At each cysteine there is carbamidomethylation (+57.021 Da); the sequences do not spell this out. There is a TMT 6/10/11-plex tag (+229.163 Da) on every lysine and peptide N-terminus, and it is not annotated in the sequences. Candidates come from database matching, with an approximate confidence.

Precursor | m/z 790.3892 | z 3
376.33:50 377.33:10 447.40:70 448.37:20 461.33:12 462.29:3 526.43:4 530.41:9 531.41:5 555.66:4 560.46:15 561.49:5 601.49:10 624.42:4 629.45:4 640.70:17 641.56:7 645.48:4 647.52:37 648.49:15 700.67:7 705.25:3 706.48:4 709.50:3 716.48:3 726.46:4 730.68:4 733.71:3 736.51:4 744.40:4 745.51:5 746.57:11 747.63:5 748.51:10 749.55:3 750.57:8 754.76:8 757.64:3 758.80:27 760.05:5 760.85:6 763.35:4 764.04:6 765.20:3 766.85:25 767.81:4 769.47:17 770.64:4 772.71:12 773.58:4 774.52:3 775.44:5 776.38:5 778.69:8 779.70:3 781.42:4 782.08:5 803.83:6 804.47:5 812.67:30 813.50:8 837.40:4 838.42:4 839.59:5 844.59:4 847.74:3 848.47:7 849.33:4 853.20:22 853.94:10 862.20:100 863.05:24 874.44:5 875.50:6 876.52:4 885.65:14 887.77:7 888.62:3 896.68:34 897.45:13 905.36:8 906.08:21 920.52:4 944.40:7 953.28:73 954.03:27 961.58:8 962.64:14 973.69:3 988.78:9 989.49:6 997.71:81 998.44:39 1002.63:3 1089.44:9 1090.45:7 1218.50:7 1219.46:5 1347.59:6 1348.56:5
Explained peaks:
376.33 → y(1)
447.40 → y(2)
560.46 → y(3)
647.52 → y(4)
746.57 → y(5)
640.70 → y(9)(2+)
748.51 → y(12)(2+)
998.44 → y(17)(2+)
461.33 → b(3)
645.48 → b(5)
874.44 → b(7)
961.58 → b(8)
1089.44 → b(10)
1347.59 → b(12)
812.67 → b(14)(2+)
862.20 → b(15)(2+)
905.36 → b(16)(2+)
997.71 → b(18)(2+)
629.45 → y(4)-H2O
896.68 → b(16)-H2O(2+)
953.28 → b(17)-H2O(2+)
530.41 → a(4)
377.33 → y(1) 13C
448.37 → y(2) 13C
462.29 → b(3) 13C
561.49 → y(3) 13C
648.49 → y(4) 13C
747.63 → y(5) 13C
1090.45 → b(10) 13C
1348.56 → b(12) 13C
Rank 1: SGSPSDNSGAEEM[Oxidation]EVSLAK
P(correct): 99%
Lower-ranked matches: n/a
Mods: oxidation on M13
Molecular formula: C91[13C]8H163N23[15N]2O39S
Calculated monoisotopic mass: 2368.1470 Da
Cleavages seen: 12 of 18
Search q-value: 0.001
Organism: Mus musculus
Measured neutral mass: 2368.146 Da
Order not fixed by the main ion series: S1-G2, P4-S5, D6-N7, G9-A10, M13-E14

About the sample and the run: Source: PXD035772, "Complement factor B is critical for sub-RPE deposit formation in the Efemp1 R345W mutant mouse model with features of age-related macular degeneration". The biological source of the sample is Mus musculus. The study tests whether alternative complement pathway factor B (Cfb) is needed for sub-RPE deposit formation in Efemp1 R345W knock-in mice, a model with features of age-related macular degeneration. Eye proteomes from aged mice of different genotypes were compared by TMT11 multiplexed quantitative proteomics. All runs are fractions of one pooled labelled sample. Digestion enzyme: trypsin. The mass spectrometer used was Orbitrap Fusion Lumos, with CID as the fragmentation method. Fragment m/z values are accurate only to about 0.5.